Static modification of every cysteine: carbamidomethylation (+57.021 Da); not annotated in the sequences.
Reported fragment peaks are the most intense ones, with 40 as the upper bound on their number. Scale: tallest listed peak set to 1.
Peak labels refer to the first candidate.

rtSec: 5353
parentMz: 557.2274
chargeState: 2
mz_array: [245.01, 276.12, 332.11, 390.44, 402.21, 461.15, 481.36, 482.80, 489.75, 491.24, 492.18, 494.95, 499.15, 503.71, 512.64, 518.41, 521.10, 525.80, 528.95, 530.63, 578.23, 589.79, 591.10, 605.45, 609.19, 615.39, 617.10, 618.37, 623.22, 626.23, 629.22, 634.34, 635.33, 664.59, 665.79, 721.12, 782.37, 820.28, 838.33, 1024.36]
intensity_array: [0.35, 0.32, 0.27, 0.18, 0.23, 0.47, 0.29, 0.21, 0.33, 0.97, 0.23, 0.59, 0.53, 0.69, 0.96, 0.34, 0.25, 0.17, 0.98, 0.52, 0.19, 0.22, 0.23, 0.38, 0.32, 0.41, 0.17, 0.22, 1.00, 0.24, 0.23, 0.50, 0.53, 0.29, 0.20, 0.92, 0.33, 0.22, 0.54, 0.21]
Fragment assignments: b2 245.01 | y2 276.12 | b3 332.11 | b4-18 461.15 | y4 491.24 | y4 iso1 492.18 | y5 578.23 | b6 623.22 | y6 635.33 | y7 782.37 | b8-18 820.28 | b8 838.33 | b9 1024.36
Peptide: DESFGSTNWA
Chance of being right: 0.99
Molecular formula: C48H64N12O19
Precursor error: -0.7 ppm
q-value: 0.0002
Taxon: Schizosaccharomyces pombe
Order not fixed by the main ion series: D1-E2, T7-N8

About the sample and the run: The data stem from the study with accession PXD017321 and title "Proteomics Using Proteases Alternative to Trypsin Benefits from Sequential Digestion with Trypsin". The sample was sourced from Schizosaccharomyces pombe OY26. Experimental condition: strain: oy26; material: whole cell lysate; extract: in-gel digest with AspN. The sample was digested using Asp-N. Mass spectrometer LTQ Orbitrap Elite, fragmentation CID. Expect fragment mass errors of up to 0.5 m/z.